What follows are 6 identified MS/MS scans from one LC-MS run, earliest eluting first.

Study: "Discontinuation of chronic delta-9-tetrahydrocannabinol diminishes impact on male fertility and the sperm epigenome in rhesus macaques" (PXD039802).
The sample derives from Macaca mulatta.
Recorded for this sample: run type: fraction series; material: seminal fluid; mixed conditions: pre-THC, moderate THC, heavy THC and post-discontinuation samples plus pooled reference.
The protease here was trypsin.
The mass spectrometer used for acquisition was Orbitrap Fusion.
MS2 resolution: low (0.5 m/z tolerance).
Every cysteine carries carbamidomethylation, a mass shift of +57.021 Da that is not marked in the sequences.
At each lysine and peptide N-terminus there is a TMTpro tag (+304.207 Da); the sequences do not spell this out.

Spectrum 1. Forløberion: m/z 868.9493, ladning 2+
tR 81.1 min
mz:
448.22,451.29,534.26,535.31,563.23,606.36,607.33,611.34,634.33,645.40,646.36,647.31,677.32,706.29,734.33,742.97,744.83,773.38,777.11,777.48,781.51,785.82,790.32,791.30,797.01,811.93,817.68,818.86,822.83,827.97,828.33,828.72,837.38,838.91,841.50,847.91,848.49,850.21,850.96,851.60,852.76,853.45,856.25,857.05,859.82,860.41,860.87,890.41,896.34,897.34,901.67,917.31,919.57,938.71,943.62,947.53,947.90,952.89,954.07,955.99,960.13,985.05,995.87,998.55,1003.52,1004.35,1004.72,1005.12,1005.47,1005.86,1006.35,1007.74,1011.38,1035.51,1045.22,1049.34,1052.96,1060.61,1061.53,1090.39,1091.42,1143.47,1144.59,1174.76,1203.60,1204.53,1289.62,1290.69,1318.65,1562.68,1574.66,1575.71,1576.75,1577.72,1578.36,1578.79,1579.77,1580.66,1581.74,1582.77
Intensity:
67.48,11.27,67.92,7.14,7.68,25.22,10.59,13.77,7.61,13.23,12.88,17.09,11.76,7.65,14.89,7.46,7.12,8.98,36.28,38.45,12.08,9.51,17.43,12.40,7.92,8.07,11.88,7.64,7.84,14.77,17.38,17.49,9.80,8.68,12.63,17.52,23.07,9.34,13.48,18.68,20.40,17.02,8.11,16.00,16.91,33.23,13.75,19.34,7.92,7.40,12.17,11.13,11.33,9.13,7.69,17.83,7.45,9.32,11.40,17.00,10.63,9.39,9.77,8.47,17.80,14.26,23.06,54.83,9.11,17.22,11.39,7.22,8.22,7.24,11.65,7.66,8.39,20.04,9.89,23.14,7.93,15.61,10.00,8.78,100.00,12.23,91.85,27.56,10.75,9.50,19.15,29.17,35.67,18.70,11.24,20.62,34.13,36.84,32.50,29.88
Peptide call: NDLSGGVLNDWSR
Posterior probability: 99%
Not ruled out: nothing close
Bonds covered: 10 of 12
Precursor neutral mass: 1735.884 Da
Peak identities:
* 448.22 = y3
* 534.26 = b2
* 535.31 = b2 isotope
* 563.23 = y4
* 647.31 = b3
* 677.32 = y5
* 706.29 = a4
* 734.33 = b4
* 773.38 = b5-H2O or y6-NH3
* 790.32 = y6
* 848.49 = b6
* 860.41 = precursor-H2O(2+)
* 947.53 = b7
* 1003.52 = y9
* 1004.35 = y9 isotope
* 1060.61 = b8
* 1061.53 = b8 isotope
* 1090.39 = y10
* 1091.42 = y10 isotope
* 1174.76 = b9
* 1203.60 = y11
* 1204.53 = y11 isotope
* 1289.62 = b10
* 1290.69 = b10 isotope
* 1318.65 = y12
* 1562.68 = b12

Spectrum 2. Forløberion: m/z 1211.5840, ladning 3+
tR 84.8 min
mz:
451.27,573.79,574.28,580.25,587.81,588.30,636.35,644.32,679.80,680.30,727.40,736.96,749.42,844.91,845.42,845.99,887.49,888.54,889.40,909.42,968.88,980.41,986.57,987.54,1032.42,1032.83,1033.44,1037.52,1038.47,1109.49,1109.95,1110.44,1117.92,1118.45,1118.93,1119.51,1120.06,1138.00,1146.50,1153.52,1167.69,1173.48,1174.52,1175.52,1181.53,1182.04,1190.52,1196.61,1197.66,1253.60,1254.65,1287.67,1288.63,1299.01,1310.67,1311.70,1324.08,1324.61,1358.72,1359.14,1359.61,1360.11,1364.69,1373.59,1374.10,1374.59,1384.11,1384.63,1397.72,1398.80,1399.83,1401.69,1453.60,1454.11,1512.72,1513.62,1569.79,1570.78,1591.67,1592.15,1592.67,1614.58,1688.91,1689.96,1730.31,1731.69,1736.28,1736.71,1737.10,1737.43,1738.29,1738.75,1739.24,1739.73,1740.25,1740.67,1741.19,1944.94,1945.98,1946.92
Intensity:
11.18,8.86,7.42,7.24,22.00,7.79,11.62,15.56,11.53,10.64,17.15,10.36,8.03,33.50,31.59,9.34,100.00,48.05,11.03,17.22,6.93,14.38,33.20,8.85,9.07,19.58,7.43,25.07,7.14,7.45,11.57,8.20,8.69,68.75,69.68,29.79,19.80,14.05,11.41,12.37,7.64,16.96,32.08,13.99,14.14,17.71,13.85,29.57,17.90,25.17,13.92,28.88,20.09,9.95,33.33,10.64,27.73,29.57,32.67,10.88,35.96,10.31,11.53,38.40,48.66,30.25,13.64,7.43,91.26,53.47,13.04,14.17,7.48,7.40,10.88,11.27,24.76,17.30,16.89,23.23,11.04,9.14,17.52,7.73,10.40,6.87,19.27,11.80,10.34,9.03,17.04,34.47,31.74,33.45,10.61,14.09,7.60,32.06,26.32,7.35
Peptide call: TTELCAGHLAGGTDSCQGDSGGPLVCFEK
Posterior probability: 99%
Not ruled out: nothing close
Bonds covered: 23 of 28
Precursor neutral mass: 3631.730 Da
Peak identities:
* 451.27 = y1
* 580.25 = y2
* 587.81 = b8(2+)
* 636.35 = b3
* 644.32 = b9(2+)
* 679.80 = b10(2+)
* 727.40 = y3
* 736.96 = b12(2+)
* 749.42 = b4
* 844.91 = b14(2+)
* 887.49 = y4
* 909.42 = b5
* 968.88 = b16(2+)
* 980.41 = b6
* 986.57 = y5
* 987.54 = y5 isotope
* 1032.42 = b17(2+)
* 1037.52 = b7
* 1038.47 = b7 isotope
* 1118.93 = b19(2+)
* 1138.00 = y19(2+)
* 1173.48 = y20(2+)
* 1174.52 = b8
* 1175.52 = b8 isotope
* 1181.53 = b21-H2O(2+)
* 1190.52 = b21(2+)
* 1196.61 = y7
* 1197.66 = y7 isotope
* 1253.60 = y8
* 1254.65 = y8 isotope
* 1287.67 = b9
* 1288.63 = b9 isotope
* 1299.01 = y22(2+)
* 1310.67 = y9
* 1311.70 = y9 isotope
* 1324.08 = b24(2+)
* 1358.72 = b10
* 1364.69 = b25-H2O(2+)
* 1374.10 = b25(2+)
* 1397.72 = y10
* 1398.80 = y10 isotope
* 1453.60 = b26(2+)
* 1512.72 = y11
* 1513.62 = y11 isotope
* 1569.79 = y12
* 1570.78 = y12 isotope
* 1591.67 = b28(2+)
* 1614.58 = y28(2+)
* 1688.91 = b14
* 1689.96 = b14 isotope
* 1944.94 = y15
* 1945.98 = y15 isotope

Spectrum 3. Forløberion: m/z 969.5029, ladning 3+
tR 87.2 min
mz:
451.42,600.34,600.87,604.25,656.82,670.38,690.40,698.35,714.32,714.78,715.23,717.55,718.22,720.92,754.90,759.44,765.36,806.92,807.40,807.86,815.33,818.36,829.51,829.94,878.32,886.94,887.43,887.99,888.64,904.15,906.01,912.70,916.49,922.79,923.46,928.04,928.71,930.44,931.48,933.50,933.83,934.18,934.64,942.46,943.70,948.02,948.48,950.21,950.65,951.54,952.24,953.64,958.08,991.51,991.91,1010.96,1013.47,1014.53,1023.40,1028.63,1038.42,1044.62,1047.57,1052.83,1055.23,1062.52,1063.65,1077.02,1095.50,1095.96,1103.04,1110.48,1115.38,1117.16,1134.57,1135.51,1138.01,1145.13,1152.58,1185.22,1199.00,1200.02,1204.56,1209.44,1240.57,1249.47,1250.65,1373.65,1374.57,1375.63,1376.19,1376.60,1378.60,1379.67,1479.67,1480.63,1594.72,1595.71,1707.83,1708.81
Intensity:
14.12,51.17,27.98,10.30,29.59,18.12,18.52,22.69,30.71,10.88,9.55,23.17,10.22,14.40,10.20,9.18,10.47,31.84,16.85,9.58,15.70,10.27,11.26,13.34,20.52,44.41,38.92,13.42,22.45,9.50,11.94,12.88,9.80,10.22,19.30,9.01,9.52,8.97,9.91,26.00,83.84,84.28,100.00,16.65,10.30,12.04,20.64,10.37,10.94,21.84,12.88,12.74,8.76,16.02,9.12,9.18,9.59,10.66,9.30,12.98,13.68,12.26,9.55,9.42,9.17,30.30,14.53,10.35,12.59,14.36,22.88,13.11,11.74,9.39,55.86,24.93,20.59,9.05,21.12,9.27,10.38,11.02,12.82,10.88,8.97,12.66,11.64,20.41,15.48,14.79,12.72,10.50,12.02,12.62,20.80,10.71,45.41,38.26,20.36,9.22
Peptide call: GTINLSTAHIDTEDSCGILLTSGAR
Posterior probability: 99%
Not ruled out: nothing close
Bonds covered: 13 of 24
Precursor neutral mass: 2905.487 Da
Peak identities:
* 600.34 = b9(2+)
* 604.25 = y6
* 656.82 = b10(2+)
* 690.40 = b4
* 714.32 = b11(2+)
* 765.36 = b12(2+)
* 829.51 = b13(2+)
* 886.94 = b14(2+)
* 887.43 = y9
* 930.44 = b15(2+)
* 991.51 = b7
* 1010.96 = b16(2+)
* 1047.57 = y10
* 1062.52 = b8
* 1063.65 = b8 isotope
* 1095.96 = b18(2+)
* 1134.57 = y11
* 1135.51 = y11 isotope
* 1378.60 = y13
* 1379.67 = y13 isotope
* 1479.67 = y14
* 1480.63 = y14 isotope
* 1594.72 = y15
* 1595.71 = y15 isotope
* 1707.83 = y16
* 1708.81 = y16 isotope

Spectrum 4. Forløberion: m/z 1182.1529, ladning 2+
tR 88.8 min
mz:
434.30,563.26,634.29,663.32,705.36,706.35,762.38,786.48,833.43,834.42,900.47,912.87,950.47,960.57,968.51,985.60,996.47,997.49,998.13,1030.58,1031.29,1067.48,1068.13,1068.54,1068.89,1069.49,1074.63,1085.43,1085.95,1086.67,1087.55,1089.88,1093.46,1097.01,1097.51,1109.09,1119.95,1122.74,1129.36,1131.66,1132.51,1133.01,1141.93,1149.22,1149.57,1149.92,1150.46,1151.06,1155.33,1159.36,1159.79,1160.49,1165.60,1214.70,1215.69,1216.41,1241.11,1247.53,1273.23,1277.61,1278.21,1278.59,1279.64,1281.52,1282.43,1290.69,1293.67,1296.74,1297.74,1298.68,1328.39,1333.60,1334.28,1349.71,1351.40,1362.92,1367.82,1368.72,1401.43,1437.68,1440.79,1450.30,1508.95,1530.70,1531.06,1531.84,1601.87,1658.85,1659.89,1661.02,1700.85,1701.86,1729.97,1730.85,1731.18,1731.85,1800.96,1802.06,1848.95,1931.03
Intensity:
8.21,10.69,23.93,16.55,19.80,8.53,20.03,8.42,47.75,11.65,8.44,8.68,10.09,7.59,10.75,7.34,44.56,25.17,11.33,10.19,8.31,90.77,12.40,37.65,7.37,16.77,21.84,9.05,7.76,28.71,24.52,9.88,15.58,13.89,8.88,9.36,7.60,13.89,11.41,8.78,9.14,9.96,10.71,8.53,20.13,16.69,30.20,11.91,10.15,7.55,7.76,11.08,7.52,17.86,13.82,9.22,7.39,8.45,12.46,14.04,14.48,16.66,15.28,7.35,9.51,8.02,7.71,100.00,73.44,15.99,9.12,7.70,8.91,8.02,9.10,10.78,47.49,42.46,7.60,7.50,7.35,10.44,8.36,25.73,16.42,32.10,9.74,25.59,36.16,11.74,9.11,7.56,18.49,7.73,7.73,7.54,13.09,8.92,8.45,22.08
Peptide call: EEAAGAYAPLTAQGTILINR
Posterior probability: 99%
Not ruled out: nothing close
Bonds covered: 12 of 19
Precursor neutral mass: 2362.291 Da
Peak identities:
* 434.30 = b1
* 563.26 = b2
* 634.29 = b3
* 705.36 = b4
* 706.35 = b4 isotope
* 762.38 = b5
* 786.48 = y7
* 833.43 = b6
* 834.42 = b6 isotope
* 968.51 = a7 or y9-NH3
* 985.60 = y9
* 996.47 = b7
* 997.49 = b7 isotope
* 1067.48 = b8
* 1086.67 = y10
* 1087.55 = y10 isotope
* 1277.61 = b10
* 1296.74 = y12
* 1297.74 = y12 isotope
* 1367.82 = y13
* 1368.72 = y13 isotope
* 1530.70 = y14
* 1601.87 = y15
* 1658.85 = y16
* 1729.97 = y17
* 1730.85 = y17 isotope
* 1800.96 = y18
* 1802.06 = y18 isotope
* 1848.95 = b16

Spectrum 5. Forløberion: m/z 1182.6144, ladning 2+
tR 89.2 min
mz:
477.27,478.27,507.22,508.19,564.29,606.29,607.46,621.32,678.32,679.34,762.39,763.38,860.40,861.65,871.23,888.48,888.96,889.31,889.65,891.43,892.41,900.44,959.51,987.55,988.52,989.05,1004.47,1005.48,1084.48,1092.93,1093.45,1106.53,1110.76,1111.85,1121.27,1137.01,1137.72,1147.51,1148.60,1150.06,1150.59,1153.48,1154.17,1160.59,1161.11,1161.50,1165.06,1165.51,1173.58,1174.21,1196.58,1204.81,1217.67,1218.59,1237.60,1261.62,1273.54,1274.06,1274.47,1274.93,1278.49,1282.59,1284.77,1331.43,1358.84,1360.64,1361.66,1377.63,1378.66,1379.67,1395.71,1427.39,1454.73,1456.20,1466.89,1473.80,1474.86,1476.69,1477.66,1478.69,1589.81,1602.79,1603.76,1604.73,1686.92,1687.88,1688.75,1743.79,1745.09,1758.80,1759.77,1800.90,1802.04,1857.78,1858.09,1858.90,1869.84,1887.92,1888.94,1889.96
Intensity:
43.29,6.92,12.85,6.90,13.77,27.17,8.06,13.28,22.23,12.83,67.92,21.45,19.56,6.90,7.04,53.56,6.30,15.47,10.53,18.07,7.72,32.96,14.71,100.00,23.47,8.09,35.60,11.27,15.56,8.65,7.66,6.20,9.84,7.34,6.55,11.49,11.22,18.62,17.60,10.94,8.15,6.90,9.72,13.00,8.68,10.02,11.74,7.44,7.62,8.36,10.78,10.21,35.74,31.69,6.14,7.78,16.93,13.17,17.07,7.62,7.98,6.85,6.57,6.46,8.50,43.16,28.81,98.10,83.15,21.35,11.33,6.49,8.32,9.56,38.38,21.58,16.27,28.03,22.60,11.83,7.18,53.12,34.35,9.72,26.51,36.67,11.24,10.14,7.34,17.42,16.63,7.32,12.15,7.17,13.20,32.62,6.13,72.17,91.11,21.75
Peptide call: GDSGGPLVCGGVLEGVVTSGSR
Posterior probability: 99%
Not ruled out: nothing close
Bonds covered: 15 of 21
Precursor neutral mass: 2363.214 Da
Peak identities:
* 477.27 = b2
* 478.27 = b2 isotope
* 507.22 = y5
* 564.29 = b3
* 606.29 = y6
* 607.46 = y6 isotope
* 621.32 = b4
* 678.32 = b5
* 679.34 = b5 isotope
* 762.39 = y8
* 763.38 = y8 isotope
* 860.40 = a7
* 888.48 = b7
* 891.43 = y9
* 892.41 = y9 isotope
* 959.51 = a8
* 987.55 = b8
* 988.52 = b8 isotope
* 1004.47 = y10
* 1005.48 = y10 isotope
* 1147.51 = b9
* 1160.59 = y12
* 1173.58 = precursor-H2O(2+)
* 1217.67 = y13
* 1218.59 = y13 isotope
* 1261.62 = b11
* 1360.64 = b12
* 1361.66 = b12 isotope
* 1377.63 = y14
* 1378.66 = y14 isotope
* 1473.80 = b13
* 1474.86 = b13 isotope
* 1476.69 = y15
* 1477.66 = y15 isotope
* 1589.81 = y16
* 1602.79 = b14
* 1603.76 = b14 isotope
* 1686.92 = y17
* 1743.79 = y18
* 1758.80 = b16
* 1759.77 = b16 isotope
* 1800.90 = y19
* 1858.09 = b17
* 1869.84 = y20-H2O
* 1887.92 = y20
* 1888.94 = y20 isotope

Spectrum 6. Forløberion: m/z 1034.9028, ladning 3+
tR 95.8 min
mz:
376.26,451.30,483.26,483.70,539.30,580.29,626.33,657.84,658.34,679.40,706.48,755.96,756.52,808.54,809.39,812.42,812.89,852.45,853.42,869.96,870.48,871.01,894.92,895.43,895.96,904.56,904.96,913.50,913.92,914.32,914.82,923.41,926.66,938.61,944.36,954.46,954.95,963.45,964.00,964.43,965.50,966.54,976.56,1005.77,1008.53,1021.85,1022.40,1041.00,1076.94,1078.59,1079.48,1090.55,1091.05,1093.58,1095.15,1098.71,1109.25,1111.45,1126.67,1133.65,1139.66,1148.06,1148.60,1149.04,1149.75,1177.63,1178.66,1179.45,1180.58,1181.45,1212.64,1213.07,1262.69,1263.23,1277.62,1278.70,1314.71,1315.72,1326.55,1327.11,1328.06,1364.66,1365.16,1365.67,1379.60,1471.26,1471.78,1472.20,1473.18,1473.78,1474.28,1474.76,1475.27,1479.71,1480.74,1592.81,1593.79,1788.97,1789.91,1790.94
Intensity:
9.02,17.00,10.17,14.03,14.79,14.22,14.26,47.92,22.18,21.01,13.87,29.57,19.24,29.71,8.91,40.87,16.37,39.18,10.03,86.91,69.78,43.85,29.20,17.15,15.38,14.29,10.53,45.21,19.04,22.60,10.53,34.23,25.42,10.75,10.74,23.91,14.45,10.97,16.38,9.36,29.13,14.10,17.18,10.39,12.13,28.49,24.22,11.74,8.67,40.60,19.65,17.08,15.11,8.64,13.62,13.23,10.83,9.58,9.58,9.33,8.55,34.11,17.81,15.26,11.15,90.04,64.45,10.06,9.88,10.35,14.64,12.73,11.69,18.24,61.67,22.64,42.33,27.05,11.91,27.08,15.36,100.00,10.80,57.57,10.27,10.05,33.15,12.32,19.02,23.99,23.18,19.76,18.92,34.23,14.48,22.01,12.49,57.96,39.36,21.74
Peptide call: AYSPELIVHPVLDSPSAVDEVEK
Posterior probability: 99%
Not ruled out: nothing close
Bonds covered: 21 of 22
Precursor neutral mass: 3101.687 Da
Peak identities:
* 376.26 = b1
* 451.30 = y1
* 539.30 = b2
* 580.29 = y2
* 626.33 = b3
* 657.84 = b9(2+)
* 679.40 = y3
* 706.48 = b10(2+)
* 755.96 = b11(2+)
* 808.54 = y4
* 809.39 = y4 isotope
* 812.42 = b12(2+)
* 852.45 = b5
* 853.42 = b5 isotope
* 869.96 = b13(2+)
* 894.92 = y14(2+)
* 913.50 = b14(2+)
* 923.41 = y5
* 964.00 = y15(2+)
* 965.50 = b6
* 966.54 = b6 isotope
* 1005.77 = b16(2+)
* 1022.40 = y6
* 1041.00 = b17(2+)
* 1078.59 = b7
* 1079.48 = b7 isotope
* 1090.55 = b18(2+)
* 1093.58 = y7
* 1148.06 = b19(2+)
* 1177.63 = b8
* 1178.66 = b8 isotope
* 1180.58 = y8
* 1212.64 = b20(2+)
* 1277.62 = y9
* 1278.70 = y9 isotope
* 1314.71 = b9
* 1315.72 = b9 isotope
* 1364.66 = y10
* 1479.71 = y11
* 1480.74 = y11 isotope
* 1592.81 = y12
* 1593.79 = y12 isotope
* 1788.97 = y14
* 1789.91 = y14 isotope